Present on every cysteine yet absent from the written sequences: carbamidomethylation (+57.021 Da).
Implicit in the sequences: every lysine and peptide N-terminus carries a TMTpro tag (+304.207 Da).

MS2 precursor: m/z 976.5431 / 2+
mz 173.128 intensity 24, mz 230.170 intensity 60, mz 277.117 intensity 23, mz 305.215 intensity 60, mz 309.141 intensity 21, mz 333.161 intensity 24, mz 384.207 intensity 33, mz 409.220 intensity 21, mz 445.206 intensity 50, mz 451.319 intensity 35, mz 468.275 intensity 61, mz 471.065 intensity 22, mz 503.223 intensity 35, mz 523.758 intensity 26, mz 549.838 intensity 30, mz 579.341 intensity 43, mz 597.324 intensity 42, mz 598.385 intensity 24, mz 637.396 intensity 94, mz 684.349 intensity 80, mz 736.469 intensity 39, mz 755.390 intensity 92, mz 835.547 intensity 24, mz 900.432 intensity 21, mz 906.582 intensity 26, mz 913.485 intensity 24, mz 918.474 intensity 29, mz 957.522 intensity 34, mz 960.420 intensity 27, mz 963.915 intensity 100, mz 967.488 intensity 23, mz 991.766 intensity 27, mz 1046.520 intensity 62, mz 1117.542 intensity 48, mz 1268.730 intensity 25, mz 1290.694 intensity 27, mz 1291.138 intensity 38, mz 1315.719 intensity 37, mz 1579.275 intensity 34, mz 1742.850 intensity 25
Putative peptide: YESAYQAVVWK
Probability correct: 99%
Modified residues: only the fixed ones
Formula: C80[13C]14H140N16[15N]4O24
Calculated mass: 1951.0700 Da
Mass error: +0.8 ppm
Intensity explained: 45%
From protein: Stonin-1 (STON1, Q9Y6Q2)
Protein positions: 624-634
Taxon: Homo sapiens
Order not fixed by the main ion series: Y5-Q6
Peak assignments:
- cleaved tag, 305.215
- y1, 451.319
- b1, 468.275
- b2, 597.324
- y2, 637.396
- b3, 684.349
- y3, 736.469
- b4, 755.390
- y4, 835.547
- b5-18, 900.432
- y5, 906.582
- b6, 1046.520
- b7, 1117.542
- y8, 1268.730

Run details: Species sampled: Homo sapiens. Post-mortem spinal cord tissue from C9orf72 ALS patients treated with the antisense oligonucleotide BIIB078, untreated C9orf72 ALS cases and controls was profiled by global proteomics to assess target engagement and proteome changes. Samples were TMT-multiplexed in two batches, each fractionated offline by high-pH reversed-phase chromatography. Experimental condition: run type: fraction series; material: spinal cord tissue; extract: high-pH reversed-phase peptide fraction; fraction: 06. Protease for the digest: trypsin. Which instrument and fragmentation? Orbitrap Astral and HCD.